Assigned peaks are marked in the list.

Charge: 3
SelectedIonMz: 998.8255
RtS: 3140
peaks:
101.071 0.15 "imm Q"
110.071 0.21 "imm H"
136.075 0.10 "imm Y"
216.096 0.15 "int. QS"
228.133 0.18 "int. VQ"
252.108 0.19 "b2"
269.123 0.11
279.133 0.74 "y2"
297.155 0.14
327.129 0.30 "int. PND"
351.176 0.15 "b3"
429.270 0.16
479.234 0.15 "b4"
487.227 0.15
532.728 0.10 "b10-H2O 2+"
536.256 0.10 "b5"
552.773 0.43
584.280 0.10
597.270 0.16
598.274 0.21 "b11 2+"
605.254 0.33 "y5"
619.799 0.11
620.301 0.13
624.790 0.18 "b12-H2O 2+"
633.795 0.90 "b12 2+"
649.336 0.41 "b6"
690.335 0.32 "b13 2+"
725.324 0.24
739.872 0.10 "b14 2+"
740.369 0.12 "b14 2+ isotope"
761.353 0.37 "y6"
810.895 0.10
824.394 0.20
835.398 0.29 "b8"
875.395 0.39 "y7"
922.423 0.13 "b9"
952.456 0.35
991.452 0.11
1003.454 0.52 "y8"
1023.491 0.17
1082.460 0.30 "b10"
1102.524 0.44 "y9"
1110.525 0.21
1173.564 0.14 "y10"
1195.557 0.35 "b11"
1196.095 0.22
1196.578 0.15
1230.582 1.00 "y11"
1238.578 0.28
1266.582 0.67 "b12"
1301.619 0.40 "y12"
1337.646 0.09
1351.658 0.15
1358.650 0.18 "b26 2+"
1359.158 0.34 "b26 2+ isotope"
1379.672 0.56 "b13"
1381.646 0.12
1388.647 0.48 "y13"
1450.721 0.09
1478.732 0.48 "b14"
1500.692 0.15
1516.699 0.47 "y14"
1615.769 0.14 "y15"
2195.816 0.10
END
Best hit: HNVQGLGESC(cam)IALVQSAGAVQNRPNDPY (high, 99%)
Modifications: carbamidomethylation on C10
Bond coverage: 22 of 27
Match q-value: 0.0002
Neutral mass: 2993.455 Da
Order not fixed by the main ion series: H1-N2, G7-E8, P24-D26, P27-Y28

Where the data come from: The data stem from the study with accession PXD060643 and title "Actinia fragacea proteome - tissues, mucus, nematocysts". Organism: Actinia fragacea. Experimental condition: extract: SDT buffer protein extract, trypsin digest. Protease used: trypsin. Instrument used: Q Exactive HF.